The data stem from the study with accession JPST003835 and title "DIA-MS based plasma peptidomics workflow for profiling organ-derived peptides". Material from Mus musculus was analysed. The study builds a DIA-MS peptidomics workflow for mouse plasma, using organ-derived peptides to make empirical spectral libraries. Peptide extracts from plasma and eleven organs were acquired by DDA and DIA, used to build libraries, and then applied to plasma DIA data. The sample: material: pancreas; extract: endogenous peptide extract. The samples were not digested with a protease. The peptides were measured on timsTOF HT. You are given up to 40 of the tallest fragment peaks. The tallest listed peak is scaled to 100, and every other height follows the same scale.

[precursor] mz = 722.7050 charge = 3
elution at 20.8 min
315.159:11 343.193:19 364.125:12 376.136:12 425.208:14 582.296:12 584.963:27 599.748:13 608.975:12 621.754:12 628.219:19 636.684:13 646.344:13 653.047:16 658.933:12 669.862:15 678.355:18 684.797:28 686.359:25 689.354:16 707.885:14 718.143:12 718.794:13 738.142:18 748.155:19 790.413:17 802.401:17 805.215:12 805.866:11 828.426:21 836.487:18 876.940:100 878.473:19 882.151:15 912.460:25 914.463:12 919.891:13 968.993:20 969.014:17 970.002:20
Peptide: TQLAPHSEQMRESLAQRLA [low]
Marked peaks:
- y14++, 828.426
- y15++, 876.940
- y16++, 912.460
- y17++, 969.014
- b3, 343.193